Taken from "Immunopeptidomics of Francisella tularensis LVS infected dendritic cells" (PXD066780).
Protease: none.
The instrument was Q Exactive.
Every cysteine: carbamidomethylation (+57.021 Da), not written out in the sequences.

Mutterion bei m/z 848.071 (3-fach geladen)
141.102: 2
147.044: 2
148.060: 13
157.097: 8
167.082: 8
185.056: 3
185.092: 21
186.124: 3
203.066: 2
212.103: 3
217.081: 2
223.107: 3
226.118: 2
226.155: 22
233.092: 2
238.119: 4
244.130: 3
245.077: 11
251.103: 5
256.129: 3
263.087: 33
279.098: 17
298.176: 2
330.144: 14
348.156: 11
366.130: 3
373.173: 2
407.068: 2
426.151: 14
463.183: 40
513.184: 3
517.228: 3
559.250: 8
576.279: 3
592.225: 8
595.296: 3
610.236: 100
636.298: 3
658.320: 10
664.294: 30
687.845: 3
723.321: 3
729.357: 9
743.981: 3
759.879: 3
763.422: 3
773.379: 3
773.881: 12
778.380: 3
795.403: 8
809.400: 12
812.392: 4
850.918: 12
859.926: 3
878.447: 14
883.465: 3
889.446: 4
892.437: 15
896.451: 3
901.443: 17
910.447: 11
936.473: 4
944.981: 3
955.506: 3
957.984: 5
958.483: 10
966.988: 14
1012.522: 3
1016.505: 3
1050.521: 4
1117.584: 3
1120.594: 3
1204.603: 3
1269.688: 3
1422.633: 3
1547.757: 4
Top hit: KDESGFPKPPSYNVATTLPSYDE (0.99)
PTMs: none; Bonds covered: 14 of 22; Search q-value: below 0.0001; Protein's organism: Mus musculus; Measured neutral mass: 2541.191 Da
Ion assignments: 148.060: y1; 263.087: y2; 426.151: y3; 513.184: y4; 610.236: y5; 723.321: y6; 244.130: b2; 373.173: b3; 517.228: b5; 664.294: b6; 889.446: b8; 773.881: b14^2+; 809.400: b15^2+; 859.926: b16^2+; 910.447: b17^2+; 966.988: b18^2+; 245.077: y2-18; 592.225: y5-18; 226.118: b2-18; 658.320: b12-18^2+; 850.918: b16-18^2+; 901.443: b17-18^2+; 957.984: b18-18^2+; 958.483: b18-17^2+; 1050.521: b20-17^2+; 636.298: a6; 157.097: int. PS-28; 167.082: int. PS-18; 185.092: int. PS; 217.081: int. ES; 223.107: int. SY-28; 226.155: int. PK; 233.092: int. SY-18; 251.103: int. SY; 279.098: int. YD; 298.176: int. LPS; 330.144: int. PSY-18; 348.156: int. PSY; 366.130: int. SYD; 463.183: int. PSYD; 559.250: int. PPSYN